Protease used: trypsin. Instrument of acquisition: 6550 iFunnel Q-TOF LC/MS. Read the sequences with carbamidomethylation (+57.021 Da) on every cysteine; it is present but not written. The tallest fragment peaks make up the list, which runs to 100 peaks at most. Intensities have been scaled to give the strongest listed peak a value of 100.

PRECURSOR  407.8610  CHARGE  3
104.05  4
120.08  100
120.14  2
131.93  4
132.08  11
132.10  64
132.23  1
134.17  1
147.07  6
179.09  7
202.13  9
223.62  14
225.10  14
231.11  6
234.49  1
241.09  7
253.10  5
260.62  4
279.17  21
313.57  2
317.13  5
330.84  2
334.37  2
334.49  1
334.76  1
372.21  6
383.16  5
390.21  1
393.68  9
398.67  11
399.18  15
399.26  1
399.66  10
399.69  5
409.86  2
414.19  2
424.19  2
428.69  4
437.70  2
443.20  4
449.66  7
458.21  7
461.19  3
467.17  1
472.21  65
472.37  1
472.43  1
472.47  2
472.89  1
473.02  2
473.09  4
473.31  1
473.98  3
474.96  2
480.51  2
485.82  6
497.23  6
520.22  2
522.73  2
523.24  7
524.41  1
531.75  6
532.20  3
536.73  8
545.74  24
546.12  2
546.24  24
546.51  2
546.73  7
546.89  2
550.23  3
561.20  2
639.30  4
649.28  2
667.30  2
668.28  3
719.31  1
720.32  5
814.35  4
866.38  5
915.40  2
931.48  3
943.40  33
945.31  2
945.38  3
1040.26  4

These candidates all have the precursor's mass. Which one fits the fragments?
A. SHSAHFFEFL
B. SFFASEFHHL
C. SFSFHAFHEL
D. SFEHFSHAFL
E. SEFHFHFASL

A, i.e. SHSAHFFEFL. Matched fragment ions of the b and y series: 11 for A, 2 for B, 2 for C, 5 for D and 2 for E.

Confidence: 99%
Fragment assignments: y1 132.10, y2 279.17, b2 225.10, b4 383.16, b5 520.22, b5++ 260.62, b6 667.30, b7 814.35, b8 943.40, b8++ 472.21, b9++ 545.74, b6-H2O 649.28, b9-H2O++ 536.73, a6 639.30, internal FFE 424.19, internal SAHF 443.20, imm(F) 120.08, b9++ iso1 546.24